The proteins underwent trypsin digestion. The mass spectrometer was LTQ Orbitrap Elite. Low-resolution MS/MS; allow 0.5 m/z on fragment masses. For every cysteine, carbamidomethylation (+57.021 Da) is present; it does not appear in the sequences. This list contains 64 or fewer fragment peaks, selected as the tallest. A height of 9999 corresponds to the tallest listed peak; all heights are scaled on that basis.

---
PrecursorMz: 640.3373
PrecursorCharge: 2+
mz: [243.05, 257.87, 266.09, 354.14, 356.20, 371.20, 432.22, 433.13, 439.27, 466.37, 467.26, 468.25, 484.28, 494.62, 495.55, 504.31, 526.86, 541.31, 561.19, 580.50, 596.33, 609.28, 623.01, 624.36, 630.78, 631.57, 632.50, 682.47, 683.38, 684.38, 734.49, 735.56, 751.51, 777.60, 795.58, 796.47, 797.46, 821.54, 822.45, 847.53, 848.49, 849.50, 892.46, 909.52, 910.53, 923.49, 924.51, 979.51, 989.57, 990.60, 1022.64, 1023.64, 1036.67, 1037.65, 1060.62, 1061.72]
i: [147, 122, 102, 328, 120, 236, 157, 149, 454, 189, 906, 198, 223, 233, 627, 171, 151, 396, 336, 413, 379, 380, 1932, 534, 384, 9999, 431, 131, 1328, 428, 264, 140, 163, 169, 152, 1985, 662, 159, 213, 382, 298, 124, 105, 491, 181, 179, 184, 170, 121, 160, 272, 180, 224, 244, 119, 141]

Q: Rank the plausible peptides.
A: QELILSNSEDK[+4.0251] (confident, 99%)

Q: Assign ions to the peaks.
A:
mz,ion
354.14,b3-NH3
371.20,b3
467.26,b4-NH3
468.25,b4-NH3+i
484.28,b4
580.50,b5-NH3
596.33,y5
631.57,precursor-H2O^2
683.38,y6
796.47,y7
797.46,y7+i
909.52,y8
910.53,y8+i
1022.64,y9
1023.64,y9+i

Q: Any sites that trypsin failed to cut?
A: No, none.

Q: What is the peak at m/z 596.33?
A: The ion at m/z 596.33 is y5, corresponding to the last 5 residues (NSEDK), charge 1+.